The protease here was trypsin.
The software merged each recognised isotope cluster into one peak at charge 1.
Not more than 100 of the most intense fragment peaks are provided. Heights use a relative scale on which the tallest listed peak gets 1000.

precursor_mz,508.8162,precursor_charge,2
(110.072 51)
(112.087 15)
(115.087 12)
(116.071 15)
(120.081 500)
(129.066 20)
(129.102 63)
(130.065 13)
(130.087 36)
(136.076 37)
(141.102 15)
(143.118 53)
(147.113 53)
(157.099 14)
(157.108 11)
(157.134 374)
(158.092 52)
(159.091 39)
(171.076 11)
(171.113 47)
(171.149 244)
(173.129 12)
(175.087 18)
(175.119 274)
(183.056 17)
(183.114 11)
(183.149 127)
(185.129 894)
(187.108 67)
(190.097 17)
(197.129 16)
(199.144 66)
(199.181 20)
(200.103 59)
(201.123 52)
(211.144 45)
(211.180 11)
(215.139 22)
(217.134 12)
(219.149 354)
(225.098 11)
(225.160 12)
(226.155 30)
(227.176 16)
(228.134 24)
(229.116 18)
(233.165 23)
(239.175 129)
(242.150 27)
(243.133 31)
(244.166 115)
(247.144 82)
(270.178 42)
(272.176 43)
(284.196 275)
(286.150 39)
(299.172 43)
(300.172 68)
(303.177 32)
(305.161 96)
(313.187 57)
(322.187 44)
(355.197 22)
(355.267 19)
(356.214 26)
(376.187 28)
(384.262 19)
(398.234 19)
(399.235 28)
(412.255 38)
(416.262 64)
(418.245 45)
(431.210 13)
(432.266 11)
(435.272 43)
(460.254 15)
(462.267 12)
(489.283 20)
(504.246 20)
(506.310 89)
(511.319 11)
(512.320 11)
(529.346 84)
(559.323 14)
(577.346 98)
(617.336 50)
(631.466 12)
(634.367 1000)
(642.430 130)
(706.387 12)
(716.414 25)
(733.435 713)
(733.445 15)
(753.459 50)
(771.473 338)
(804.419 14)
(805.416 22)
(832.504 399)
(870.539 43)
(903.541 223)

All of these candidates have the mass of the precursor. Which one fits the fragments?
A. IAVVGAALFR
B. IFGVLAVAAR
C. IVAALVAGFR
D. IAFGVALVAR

A
Ion types: b and y; matched: 12 for A, 4 for B, 5 for C and 7 for D.

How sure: 99%
Matched peaks:
mz,ion
112.087,imm(R-NH3)
120.081,imm(F)
129.066,int. GA
129.102,int. VG-CO
143.118,int. AV-CO
157.099,int. VG
157.108,y1-H2O
157.134,a2
158.092,y1-NH3
171.113,int. AV
171.149,int. VV-CO
175.119,y1
185.129,b2
199.144,int. VV
200.103,int. GAA
228.134,int. VGA
284.196,b3
299.172,int. VGAA
305.161,y2-NH3
313.187,int. GAAL
322.187,y2
418.245,y3-NH3
435.272,y3
489.283,y4-NH3
506.310,y4
511.319,b6
577.346,y5
617.336,y6-NH3
634.367,y6
716.414,y7-NH3
733.435,y7
832.504,y8
903.541,y9